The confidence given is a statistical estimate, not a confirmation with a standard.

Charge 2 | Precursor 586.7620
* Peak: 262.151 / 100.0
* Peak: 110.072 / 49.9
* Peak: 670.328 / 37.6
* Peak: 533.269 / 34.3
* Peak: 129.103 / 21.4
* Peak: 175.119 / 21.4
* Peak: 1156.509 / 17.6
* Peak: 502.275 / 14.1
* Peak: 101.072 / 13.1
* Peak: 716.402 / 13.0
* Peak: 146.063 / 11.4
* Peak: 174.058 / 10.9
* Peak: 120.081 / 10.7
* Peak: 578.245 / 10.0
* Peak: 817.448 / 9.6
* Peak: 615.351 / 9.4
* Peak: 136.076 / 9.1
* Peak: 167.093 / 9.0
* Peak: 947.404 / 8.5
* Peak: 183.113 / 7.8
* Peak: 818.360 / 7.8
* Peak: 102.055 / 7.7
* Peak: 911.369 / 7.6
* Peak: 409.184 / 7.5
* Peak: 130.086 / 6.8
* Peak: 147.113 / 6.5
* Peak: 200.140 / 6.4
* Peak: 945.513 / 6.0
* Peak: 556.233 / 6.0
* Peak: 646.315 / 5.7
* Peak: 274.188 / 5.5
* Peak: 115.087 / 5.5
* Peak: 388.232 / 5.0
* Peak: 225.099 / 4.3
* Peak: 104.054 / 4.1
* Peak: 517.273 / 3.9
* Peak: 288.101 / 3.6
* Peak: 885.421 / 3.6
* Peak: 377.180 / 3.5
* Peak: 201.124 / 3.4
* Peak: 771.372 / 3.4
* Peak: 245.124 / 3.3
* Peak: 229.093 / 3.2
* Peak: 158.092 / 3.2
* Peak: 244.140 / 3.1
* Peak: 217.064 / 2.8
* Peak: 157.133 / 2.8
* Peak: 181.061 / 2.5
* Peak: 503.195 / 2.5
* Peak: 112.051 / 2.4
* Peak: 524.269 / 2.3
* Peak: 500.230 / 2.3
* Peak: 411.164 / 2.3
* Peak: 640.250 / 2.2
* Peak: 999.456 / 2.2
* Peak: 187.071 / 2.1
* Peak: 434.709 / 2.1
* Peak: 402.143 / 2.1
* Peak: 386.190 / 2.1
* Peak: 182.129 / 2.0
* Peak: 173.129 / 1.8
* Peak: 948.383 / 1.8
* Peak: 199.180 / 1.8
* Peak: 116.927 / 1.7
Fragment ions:
immonium M 104.054
immonium H 110.072
a1 146.063
y1-NH3 158.092
b1 174.058
y1 175.119
internal NN 229.093
y2-H2O 244.140
y2-NH3 245.124
y2 262.151
b2 288.101
y3 377.180
y7++ 386.190
b3 402.143
internal HGVD 409.184
y9++ 500.230
b4 503.195
y5 533.269
p-NH3++ 578.245
b5 640.250
y6 670.328
y7 771.372
y8 885.421
b8 911.369
y9 999.456
Proposed peptide: [Acetyl]-MNNTHGVDSR
Estimated confidence: secure
Modified residues: acetylation on the N-terminus
Elemental formula: C45H73N17O18S
Theoretical neutral mass: 1171.5040 Da
Precursor mass error: +4.6 ppm
Intensity explained: 57%
Bonds covered: 8 of 9
Neutral mass: 1171.509 Da
Order not shown by the fragments: G6-V7

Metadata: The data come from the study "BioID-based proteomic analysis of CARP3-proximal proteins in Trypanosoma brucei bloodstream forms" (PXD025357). Sample from Trypanosoma brucei. Sample conditions: material: cells; time: bloodstream form. Peptides were generated by digestion with trypsin. Instrument | Q Exactive. Fragment peaks have been charge-reduced to 1+ wherever their charge could be determined.